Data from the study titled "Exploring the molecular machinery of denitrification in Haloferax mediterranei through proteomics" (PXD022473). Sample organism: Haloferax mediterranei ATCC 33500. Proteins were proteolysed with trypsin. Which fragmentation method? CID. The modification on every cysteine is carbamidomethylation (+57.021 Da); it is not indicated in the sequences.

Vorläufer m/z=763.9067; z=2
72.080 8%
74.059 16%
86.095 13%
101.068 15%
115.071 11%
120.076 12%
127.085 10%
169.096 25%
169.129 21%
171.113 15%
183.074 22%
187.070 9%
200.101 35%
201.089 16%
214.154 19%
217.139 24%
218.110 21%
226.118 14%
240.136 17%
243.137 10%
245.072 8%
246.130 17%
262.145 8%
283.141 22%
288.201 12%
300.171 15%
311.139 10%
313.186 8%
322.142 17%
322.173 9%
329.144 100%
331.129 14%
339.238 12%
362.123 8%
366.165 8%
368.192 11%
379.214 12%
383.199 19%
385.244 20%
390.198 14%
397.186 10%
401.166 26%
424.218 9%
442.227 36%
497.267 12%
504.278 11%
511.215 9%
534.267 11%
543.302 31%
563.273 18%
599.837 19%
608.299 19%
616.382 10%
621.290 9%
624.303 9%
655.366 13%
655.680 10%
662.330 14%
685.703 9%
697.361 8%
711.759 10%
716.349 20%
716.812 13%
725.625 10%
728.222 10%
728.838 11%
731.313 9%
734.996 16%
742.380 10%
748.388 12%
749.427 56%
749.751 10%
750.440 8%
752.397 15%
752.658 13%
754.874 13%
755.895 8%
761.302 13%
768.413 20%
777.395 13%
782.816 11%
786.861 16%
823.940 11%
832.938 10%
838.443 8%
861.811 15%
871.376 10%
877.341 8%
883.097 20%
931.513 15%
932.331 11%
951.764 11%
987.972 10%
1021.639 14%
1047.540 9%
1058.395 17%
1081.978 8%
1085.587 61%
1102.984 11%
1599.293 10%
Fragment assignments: 504.278 [y4] | 1085.587 [y10] | 543.302 [y10²⁺] | 599.837 [y11²⁺ +L] | 201.089 [b2 +(ac)-SA] | 329.144 [b3 +Q] | 442.227 [b4 +L] | 655.366 [y12-NH3²⁺] | 183.074 [b2-H2O] | 311.139 [b3-H2O] | 424.218 [b4-H2O] | 313.186 [internal AQL] | 72.080 [imm V] | 74.059 [imm T] | 86.095 [imm L/I]
Assignment: (ac)-SAQLPANLSVETVR
Conf.: strong
Competing matches: none found
Mods: acetylation on the N-terminus
Matched intensity: 24%
Cleavages seen: 4 of 13
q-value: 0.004
From protein: ABC transporter permease (sufB, I3R2U1)
Protein positions: 2-15
Protein's organism: Haloferax mediterranei
Order not shown by the fragments: S1-A2, P5-V10, E11-R14